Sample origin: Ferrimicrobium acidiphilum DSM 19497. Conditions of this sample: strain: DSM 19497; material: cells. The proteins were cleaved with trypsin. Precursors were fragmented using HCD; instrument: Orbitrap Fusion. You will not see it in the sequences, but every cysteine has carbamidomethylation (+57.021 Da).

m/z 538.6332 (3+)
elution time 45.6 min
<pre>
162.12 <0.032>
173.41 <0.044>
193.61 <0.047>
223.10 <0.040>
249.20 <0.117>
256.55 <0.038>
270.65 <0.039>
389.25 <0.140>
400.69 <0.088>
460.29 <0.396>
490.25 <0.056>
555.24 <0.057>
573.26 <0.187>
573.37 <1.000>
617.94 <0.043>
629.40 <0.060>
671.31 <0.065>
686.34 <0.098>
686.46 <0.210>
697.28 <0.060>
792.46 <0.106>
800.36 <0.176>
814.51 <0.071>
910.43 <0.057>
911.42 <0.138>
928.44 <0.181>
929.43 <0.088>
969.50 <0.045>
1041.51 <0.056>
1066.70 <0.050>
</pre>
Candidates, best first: {"ITQDDLNQILATIR": "99%"}
Modifications: none; Formula: C69H120N20O24; Calculated monoisotopic mass: 1612.8784 Da; Mass error: -0.4 ppm; Intensity explained: 68%; Bonds covered: 7 of 13; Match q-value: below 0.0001; Taxon: Ferrimicrobium acidiphilum; Observed mass: 1612.878 Da
Ion assignments: 389.25 -> y3+ | 460.29 -> y4+ | 555.24 -> b5-H2O+ | 573.26 -> b5+ | 573.37 -> y5+ | 686.34 -> b6+ | 686.46 -> y6+ | 814.51 -> y7+ | 910.43 -> b8-H2O+ | 911.42 -> b8-NH3+ | 928.44 -> b8+ | 1041.51 -> b9+